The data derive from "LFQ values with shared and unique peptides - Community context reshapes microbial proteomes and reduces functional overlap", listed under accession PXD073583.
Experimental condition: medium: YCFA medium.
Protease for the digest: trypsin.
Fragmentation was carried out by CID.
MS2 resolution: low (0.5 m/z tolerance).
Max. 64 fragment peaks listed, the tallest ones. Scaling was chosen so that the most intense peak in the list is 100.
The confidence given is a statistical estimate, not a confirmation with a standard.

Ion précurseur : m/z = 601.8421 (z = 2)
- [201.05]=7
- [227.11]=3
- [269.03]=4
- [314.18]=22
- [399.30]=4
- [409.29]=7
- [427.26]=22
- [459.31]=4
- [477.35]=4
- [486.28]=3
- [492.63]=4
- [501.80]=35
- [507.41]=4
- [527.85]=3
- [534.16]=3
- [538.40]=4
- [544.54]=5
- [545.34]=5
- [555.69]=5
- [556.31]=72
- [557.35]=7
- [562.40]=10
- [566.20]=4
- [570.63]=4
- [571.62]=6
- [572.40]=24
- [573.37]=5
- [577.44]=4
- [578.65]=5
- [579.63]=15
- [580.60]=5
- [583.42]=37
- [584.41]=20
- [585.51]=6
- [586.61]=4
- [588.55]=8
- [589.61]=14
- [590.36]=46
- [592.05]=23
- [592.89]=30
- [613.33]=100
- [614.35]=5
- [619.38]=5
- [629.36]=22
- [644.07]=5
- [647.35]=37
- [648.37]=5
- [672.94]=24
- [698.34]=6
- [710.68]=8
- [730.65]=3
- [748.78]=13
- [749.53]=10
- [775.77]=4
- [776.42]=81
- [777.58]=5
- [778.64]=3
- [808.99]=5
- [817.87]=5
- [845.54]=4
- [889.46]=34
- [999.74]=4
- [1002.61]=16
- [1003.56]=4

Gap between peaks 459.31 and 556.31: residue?
Peak-to-peak difference 97.00; matches proline (P), residue mass 97.05.

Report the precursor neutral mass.
1201.670 Da. Working: subtract the proton mass 1.00728 from the m/z, then multiply by 2.

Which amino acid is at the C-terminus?
Lysine [K].

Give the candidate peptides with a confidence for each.
SIILYGPPGTGK
How sure: 0.99

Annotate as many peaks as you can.
613.33 y7; 776.42 y8; 556.31 y6; 590.36 b5; 647.35 b6; 501.80 y10++; 889.46 y9; 592.89 precursor-H2O++; 572.40 b5-H2O; 427.26 b4; 314.18 b3; 629.36 b6-H2O; 1002.61 y10; 562.40 a5; 201.05 b2; 409.29 b4-H2O; 557.35 y6 M+1; 777.58 y8 M+1; 573.37 b5-H2O M+1; 619.38 a6; 648.37 b6 M+1; 614.35 y7 M+1; 399.30 a4; 459.31 y5; 1003.56 y10 M+1

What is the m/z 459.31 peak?
Identity of m/z 459.31: y5 - the last 5 residues (PGTGK), charge 1+.

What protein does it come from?
Replication-associated recombination protein A (SAMN02745229_03925, A0A1M6FJV2, Butyrivibrio fibrisolvens), residues 54 to 65; it is shared, with other genes numbering 1.

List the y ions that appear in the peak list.
y5, y6, y7, y8, y9 and y10.

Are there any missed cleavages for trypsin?
No site was missed.